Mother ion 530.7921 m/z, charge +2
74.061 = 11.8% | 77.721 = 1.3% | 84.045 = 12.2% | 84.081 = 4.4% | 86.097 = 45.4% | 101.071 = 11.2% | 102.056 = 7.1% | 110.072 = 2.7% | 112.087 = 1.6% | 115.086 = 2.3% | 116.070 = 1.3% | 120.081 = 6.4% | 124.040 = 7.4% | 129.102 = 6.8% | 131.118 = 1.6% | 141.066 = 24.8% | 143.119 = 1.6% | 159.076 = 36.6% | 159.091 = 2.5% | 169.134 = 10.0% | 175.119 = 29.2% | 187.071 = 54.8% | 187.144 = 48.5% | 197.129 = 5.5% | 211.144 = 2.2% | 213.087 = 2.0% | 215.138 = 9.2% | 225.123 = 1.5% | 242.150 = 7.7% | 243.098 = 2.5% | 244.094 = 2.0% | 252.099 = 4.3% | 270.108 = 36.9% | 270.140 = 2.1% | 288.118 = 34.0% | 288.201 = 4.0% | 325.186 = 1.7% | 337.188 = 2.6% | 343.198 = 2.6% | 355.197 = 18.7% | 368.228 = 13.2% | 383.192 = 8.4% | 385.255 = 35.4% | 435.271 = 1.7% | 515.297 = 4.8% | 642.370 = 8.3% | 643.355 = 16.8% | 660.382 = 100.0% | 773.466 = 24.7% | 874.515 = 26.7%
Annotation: y1 +R 175.119; y2 +L 288.201; y3 +P 385.255; y5 +QF 660.382; y6 +I 773.466; y7 +T 874.515; b2 +GE 187.071; b3 +T 288.118; y3-NH3 368.228; y4-NH3 515.297; y5-NH3 643.355; b3-H2O 270.108; b4-H2O 383.192; a2 159.076; int(TI-CO) 187.144; int(TI-H2O) 197.129; int(PL) 211.144; int(TI) 215.138; int(IQ) 242.150; int(TIQ-H2O) 325.186; int(TIQ) 343.198; imm(T) 74.061; imm(E-H2O) 84.045; imm(L/I) 86.097; imm(Q) 101.071; imm(E) 102.056; imm(R-NH3) 112.087; imm(F) 120.081
Likeliest peptide: GETIQFPLR
P(correct): 99%
Modifications: none
Calculated monoisotopic mass: 1059.5713 Da
Explained intensity: 84%
Backbone bonds with an ion: 6 of 8
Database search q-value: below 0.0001
Observed mass: 1059.570 Da
Order taken from the database: G1-E2, Q5-F6

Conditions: Organism(s): Microbacterium sp. Recorded for this sample: strain: HG3. The protease here was trypsin. Instrument: Q Exactive HF.